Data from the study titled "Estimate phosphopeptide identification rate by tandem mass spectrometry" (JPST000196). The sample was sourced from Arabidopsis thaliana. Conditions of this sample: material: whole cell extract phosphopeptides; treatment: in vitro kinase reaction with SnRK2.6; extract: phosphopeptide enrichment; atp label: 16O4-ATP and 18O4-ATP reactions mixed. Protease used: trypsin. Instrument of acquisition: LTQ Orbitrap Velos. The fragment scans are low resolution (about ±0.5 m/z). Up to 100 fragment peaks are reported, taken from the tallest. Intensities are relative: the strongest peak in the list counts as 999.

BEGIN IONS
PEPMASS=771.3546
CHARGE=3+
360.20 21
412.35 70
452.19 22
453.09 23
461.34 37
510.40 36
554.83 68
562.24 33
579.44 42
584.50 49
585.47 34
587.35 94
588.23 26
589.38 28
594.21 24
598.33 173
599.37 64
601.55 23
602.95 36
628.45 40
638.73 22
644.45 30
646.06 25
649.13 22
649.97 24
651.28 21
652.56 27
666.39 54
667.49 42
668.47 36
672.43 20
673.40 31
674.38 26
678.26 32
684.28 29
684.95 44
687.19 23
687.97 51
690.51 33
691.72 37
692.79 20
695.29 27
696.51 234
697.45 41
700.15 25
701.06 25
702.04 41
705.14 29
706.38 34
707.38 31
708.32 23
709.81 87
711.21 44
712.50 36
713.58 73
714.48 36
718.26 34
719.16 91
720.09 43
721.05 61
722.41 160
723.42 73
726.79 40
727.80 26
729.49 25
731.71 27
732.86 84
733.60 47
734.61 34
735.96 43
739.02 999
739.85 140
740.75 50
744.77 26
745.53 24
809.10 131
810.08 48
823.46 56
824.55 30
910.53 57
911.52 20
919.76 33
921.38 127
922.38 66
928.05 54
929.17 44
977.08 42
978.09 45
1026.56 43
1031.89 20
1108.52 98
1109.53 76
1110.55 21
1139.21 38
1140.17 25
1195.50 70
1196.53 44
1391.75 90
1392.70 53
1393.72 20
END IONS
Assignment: DEQRS[+79.9663]PKPVSPTSNFSDVNK [probable, 95%]
Formula: C94H151N28O38P; Share of listed intensity explained: 37%; Bonds covered: 4 of 19; Measured neutral mass: 2311.042 Da; Stretches of unproven order: D1-S5, P6-K7, P8-S10, P11-D17, V18-K20
Assignments: y3 = 360.20; b5-H3PO4 or y11++ = 598.33; b6-H3PO4 = 695.29; y13++ or b13-H3PO4++ = 696.51; precursor-H3PO4+++ = 739.02; y15++ = 809.10; b7 = 921.38; b7 isotope = 922.38; b17-H3PO4++ = 928.05; y10 = 1108.52; y10 isotope = 1109.53; y13 = 1391.75; y13 isotope = 1392.70